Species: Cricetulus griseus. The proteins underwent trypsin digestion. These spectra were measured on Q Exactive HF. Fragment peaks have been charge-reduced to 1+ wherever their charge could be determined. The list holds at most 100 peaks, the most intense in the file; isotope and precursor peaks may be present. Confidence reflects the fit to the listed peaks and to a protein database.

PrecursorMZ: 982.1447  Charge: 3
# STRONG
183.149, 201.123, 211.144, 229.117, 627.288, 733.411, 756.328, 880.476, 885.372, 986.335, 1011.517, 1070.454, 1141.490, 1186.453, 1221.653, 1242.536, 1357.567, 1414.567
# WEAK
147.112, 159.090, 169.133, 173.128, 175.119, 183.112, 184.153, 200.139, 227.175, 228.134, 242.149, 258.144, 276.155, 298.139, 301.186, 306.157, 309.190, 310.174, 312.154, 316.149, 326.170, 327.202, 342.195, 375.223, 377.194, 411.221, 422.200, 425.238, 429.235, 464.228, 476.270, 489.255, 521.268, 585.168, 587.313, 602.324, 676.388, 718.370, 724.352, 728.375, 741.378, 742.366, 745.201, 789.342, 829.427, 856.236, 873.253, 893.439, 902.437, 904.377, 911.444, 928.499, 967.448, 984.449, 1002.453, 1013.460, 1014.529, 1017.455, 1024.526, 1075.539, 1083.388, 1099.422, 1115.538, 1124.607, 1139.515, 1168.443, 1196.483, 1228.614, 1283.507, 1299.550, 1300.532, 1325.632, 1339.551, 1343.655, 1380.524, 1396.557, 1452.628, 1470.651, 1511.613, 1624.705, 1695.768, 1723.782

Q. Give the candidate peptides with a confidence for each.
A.
* DISILQC[Carbamidomethyl]HGDC[Carbamidomethyl]DPLVPLMFGSLTVEK - 99%

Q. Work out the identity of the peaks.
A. 147.112 y1, 201.123 a2, 229.117 b2, 258.144 y2-H2O, 276.155 y2, 298.139 b3-H2O, 316.149 b3, 326.170 internal DPL, 375.223 y3, 411.221 b4-H2O, 425.238 internal DPLV, 429.235 b4, 476.270 y4, 489.255 internal PLMF, 602.324 y11-H2O^2+, 676.388 y6, 733.411 y7, 880.476 y8, 1011.517 y9, 1124.607 y10, 1139.515 b10, 1221.653 y11, 1299.550 b11, 1396.557 b12-H2O, 1414.567 b12, 1511.613 b13, 1624.705 b14, 1723.782 b15

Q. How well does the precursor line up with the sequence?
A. Expected m/z 982.1466; deviation -2.0 ppm.

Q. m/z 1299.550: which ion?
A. At m/z 1299.550: b11, corresponding to the first 11 residues (DISILQCHGDC), charge 1+.